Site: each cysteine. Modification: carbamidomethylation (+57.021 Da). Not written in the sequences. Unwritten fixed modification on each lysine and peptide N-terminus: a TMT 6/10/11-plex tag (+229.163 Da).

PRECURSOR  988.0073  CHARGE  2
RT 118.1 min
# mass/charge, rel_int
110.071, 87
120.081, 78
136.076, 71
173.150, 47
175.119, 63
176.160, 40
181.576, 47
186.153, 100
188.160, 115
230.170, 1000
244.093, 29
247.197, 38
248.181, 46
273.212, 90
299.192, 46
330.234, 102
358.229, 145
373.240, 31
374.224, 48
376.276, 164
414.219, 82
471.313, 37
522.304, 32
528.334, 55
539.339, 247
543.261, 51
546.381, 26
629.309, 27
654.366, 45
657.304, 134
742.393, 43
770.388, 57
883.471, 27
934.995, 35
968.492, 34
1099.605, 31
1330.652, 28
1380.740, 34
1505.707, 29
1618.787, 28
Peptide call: QLGFQETAYGEFLSR - 0.90
PTMs: only the fixed ones | Elemental formula: C87[13C]4H136N21[15N]O27 | Calculated monoisotopic mass: 1974.0050 Da | Mass error: -2.5 ppm | From protein: GTPase-activating protein and VPS9 domain-containing protein 1 (Gapvd1, Q6PAR5) | Residues: 88-102 | Order taken from the database: F4-E11, F12-S14
Ion assignments: 175.12: y1 | 522.30: y4 | 358.23: b1 | 471.31: b2 | 528.33: b3 | 330.23: a1 | 120.08: Imm-F | 136.08: Imm-Y | 230.17: intact tag

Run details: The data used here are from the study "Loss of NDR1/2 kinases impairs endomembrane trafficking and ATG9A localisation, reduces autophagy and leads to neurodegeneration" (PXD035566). Organism of origin: Mus musculus. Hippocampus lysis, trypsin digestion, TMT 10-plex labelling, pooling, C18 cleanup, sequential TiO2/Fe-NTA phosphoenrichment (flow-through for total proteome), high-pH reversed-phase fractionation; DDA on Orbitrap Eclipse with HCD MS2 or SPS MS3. Sample details: strain: C57BL/6J background; material: hippocampus; time: postnatal day 20; extract: total proteome (phospho-enrichment flow-through), high-pH reversed-phase fraction; tmt mix: 5 control and 5 Ndr1/2 double knockout hippocampi; fraction: high-pH fraction 4. Peptides were produced with trypsin as the protease. Recorded with HCD fragmentation (instrument: Orbitrap Eclipse).